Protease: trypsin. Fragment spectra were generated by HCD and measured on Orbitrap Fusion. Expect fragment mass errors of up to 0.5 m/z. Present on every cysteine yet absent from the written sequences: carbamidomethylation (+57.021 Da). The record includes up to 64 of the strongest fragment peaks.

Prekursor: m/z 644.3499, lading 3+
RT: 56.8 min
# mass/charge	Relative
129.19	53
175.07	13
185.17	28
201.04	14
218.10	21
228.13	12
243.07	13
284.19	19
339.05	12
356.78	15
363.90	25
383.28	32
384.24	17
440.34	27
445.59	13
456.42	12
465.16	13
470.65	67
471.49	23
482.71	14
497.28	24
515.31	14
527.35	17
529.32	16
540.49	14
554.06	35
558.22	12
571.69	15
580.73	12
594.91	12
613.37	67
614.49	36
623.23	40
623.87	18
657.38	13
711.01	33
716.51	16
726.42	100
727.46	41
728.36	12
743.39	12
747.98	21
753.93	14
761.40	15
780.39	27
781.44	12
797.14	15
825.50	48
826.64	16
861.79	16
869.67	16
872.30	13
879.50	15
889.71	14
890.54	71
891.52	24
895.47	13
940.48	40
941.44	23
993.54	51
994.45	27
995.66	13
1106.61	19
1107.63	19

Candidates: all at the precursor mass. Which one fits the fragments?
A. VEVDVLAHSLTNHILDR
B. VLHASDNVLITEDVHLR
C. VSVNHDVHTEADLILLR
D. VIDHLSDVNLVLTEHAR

D; VIDHLSDVNLVLTEHAR.

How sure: very high
Fragment ions: 175.07 y1; 185.17 a2; 363.90 y6 2+; 383.28 y3; 440.34 b8 2+; 465.16 b4; 497.28 b9 2+; 554.06 b10 2+; 613.37 y5; 614.49 y5 isotope; 726.42 y6; 727.46 y6 isotope; 780.39 b7; 781.44 b7 isotope; 825.50 y7; 826.64 y7 isotope; 879.50 b8; 993.54 b9; 994.45 b9 isotope; 1106.61 b10